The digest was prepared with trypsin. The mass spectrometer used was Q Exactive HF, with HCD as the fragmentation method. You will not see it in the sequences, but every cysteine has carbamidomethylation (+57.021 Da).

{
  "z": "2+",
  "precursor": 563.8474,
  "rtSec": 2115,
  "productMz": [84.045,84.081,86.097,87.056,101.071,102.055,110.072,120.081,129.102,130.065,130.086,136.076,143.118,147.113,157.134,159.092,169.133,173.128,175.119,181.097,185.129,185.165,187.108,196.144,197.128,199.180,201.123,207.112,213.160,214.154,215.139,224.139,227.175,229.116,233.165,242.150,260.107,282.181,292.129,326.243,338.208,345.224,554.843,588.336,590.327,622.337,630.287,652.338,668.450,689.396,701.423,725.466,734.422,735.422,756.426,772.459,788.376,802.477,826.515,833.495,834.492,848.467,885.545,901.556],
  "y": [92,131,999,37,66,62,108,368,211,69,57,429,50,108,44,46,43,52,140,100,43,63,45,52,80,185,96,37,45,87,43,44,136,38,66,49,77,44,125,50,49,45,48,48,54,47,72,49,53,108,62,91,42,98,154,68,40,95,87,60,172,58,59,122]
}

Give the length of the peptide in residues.
It has 10 residues.

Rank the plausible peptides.
#1 QLLALEVNVK	near certain, 99%

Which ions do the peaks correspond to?
imm E-H2O: 84.045
imm K-NH3: 84.081
imm L/I: 86.097
imm N: 87.056
a(1): 101.071
imm E: 102.055
y(1)-H2O: 129.102
y(1)-NH3: 130.086
y(1): 147.113
a(2): 214.154
b(2)-H2O: 224.139
b(2): 242.150
b(3)-NH3: 338.208
p-H2O 2+: 554.843
y(5): 588.336
y(6): 701.423
y(7): 772.459
y(8): 885.545
Likely co-fragmented peptide: LIVLVTNSIR/2 at m/z 564.36, with y(1) 175.119, b(2) 227.175, b(3) 326.243, y(5) 590.327, y(6) 689.396, y(7) 802.477